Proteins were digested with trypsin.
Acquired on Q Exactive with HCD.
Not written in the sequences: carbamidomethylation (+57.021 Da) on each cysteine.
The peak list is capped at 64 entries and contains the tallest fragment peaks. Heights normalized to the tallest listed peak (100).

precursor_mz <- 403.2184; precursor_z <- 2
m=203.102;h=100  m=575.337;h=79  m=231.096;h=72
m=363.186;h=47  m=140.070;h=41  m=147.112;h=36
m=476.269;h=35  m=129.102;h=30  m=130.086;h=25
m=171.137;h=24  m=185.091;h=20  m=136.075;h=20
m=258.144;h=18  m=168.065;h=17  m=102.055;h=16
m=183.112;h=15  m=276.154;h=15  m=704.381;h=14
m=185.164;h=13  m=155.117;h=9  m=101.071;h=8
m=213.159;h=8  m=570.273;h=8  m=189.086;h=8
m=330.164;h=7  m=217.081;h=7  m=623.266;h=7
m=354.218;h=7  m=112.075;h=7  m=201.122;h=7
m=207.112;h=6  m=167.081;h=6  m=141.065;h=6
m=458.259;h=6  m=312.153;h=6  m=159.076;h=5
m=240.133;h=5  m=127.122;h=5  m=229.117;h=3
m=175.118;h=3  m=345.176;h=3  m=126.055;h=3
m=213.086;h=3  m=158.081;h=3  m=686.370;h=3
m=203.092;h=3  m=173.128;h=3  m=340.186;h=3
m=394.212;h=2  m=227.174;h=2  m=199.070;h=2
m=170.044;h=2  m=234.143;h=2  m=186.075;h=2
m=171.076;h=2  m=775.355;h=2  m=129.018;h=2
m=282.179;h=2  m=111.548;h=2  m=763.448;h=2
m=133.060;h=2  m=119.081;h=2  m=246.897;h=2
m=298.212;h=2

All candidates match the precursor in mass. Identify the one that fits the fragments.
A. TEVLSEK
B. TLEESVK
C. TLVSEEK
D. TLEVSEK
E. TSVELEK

A fits best. Tally of matched b and y ions: 8 for A, 2 for B, 3 for C, 4 for D and 4 for E.

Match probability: 99%
Labelled peaks: {"203.102": "a(2)", "575.337": "y(5)", "231.096": "b(2)", "363.186": "y(3)", "147.112": "y(1)", "476.269": "y(4)", "129.102": "y(1)-H2O", "130.086": "y(1)-NH3", "258.144": "y(2)-H2O", "102.055": "imm E", "183.112": "internal LS-H2O", "276.154": "y(2)", "704.381": "y(6)", "185.164": "internal VL-CO", "213.159": "internal VL", "189.086": "internal SE-CO", "330.164": "b(3)", "217.081": "internal SE", "201.122": "internal LS", "458.259": "y(4)-H2O", "312.153": "b(3)-H2O", "229.117": "internal EV", "345.176": "y(3)-H2O", "213.086": "b(2)-H2O", "686.370": "y(6)-H2O", "173.128": "internal LS-CO", "394.212": "p-H2O++", "199.070": "internal SE-H2O"}